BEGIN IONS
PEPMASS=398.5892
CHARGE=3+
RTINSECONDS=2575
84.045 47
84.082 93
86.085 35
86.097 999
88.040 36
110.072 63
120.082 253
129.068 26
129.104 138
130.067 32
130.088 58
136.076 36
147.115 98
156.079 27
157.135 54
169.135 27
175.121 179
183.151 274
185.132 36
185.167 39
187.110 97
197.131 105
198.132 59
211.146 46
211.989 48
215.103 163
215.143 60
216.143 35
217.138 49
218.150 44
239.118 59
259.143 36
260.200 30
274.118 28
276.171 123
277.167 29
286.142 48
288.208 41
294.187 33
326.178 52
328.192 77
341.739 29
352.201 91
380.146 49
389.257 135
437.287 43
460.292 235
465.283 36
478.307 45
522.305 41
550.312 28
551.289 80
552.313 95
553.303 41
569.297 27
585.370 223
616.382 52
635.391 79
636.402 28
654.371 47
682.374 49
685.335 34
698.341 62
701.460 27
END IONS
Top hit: ITHLLGVALTR (almost certain, 99%)
Chemical formula: C54H96N16O14
Calculated monoisotopic mass: 1192.7292 Da
Matched intensity: 43%
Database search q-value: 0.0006
Taxon: Homo sapiens
Measured neutral mass: 1192.746 Da
Fragment ions: 86.097 = imm. L/I | 110.072 = imm. H | 157.135 = internal-AL-CO | 175.121 = y1+ | 185.132 = internal-AL | 197.131 = b2-H2O+ | 215.143 = b2+ | 239.118 = internal-TH | 259.143 = y2-NH3+ | 276.171 = y2+ | 352.201 = b3+ | 389.257 = y3+ | 460.292 = y4+ | 465.283 = b4+ | 616.382 = y6+ | 635.391 = b6+

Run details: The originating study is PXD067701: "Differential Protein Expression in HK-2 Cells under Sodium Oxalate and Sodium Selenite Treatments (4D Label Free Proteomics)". The analysed material came from Homo sapiens. Recorded for this sample: strain: HK-2; material: cells. Proteolytic enzyme: trypsin. The peptide ions were fragmented by HCD; the mass spectrometer was Q Exactive.